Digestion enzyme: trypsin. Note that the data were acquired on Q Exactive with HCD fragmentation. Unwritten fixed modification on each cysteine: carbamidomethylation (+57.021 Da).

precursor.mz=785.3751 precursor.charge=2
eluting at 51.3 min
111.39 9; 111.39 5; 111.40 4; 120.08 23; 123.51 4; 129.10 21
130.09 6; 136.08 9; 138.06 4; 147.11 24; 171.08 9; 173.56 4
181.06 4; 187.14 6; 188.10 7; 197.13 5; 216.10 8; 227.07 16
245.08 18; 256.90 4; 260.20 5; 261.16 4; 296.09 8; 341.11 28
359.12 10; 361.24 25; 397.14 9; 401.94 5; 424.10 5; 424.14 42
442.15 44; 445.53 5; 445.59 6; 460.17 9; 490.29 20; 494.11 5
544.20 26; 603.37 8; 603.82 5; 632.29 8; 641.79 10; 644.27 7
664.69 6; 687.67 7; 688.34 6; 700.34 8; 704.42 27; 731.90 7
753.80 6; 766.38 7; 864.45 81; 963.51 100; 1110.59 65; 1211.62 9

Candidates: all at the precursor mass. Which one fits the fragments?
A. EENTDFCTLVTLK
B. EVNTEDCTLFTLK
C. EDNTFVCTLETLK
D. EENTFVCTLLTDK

C, which is EDNTFVCTLETLK. Matched b and y fragment ions: 3 for A, 3 for B, 13 for C and 1 for D.

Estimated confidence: 0.99
Fragment ions:
120.08: imm F
129.10: y1-H2O
130.09: y1-NH3
147.11: y1
188.10: int(NT-CO)
216.10: int(NT)
227.07: b2-H2O
245.08: b2
260.20: y2
341.11: b3-H2O
359.12: b3
361.24: y3
442.15: b4-H2O
460.17: b4
490.29: y4
603.37: y5
704.42: y6
864.45: y7
963.51: y8
1110.59: y9
1211.62: y10